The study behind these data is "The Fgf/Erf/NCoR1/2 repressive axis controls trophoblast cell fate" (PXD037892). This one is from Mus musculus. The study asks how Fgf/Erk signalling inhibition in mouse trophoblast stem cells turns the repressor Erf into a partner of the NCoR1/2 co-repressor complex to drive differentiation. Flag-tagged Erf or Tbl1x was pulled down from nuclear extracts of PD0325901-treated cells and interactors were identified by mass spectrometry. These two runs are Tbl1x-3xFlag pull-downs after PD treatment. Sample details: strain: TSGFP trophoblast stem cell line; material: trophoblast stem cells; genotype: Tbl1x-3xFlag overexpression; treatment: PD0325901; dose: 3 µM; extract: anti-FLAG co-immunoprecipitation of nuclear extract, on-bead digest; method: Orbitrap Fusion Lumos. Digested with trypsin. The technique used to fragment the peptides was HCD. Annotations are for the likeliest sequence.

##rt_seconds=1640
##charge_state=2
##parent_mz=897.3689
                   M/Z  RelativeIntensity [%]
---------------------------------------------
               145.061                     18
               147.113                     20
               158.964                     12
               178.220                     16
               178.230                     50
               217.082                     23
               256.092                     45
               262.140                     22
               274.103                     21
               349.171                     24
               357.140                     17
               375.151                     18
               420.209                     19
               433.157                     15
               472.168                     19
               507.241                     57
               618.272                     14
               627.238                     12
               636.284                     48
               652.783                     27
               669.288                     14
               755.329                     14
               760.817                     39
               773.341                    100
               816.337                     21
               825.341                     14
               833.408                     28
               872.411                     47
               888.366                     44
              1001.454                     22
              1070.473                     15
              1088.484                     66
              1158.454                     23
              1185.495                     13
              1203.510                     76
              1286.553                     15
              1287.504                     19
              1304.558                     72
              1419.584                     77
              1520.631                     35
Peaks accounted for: 147.113 y1, 262.140 y2, 349.171 y3, 420.209 y4, 507.241 y5, 636.284 y6, 773.341 y7, 872.411 y8, 1001.454 y9, 1088.484 y10, 1203.510 y11, 1304.558 y12, 652.783 y12++, 1419.584 y13, 1520.631 y14, 760.817 y14++, 825.341 y15++, 145.061 b2, 274.103 b3, 375.151 b4, 1158.454 b11, 1287.504 b12, 618.272 y6-H2O, 755.329 y7-H2O, 1070.473 y10-H2O, 1185.495 y11-H2O, 1286.553 y12-H2O, 816.337 y15-H2O++, 256.092 b3-H2O, 357.140 b4-H2O, 472.168 b5-H2O, 888.366 parent-H2O++, 217.082 int(SE), 433.157 int(SETD)
ID: GSETDTDSEVHESASDK
Confidence: 99%
Alternatives: none found
Monoisotopic mass: 1792.7235 Da; Share of listed intensity explained: 89%; Source protein: Protein PRRC2C (Prrc2c, Q3TLH4); Location: 1235-1251; Species: Mus musculus; Stretches of unproven order: G1-S2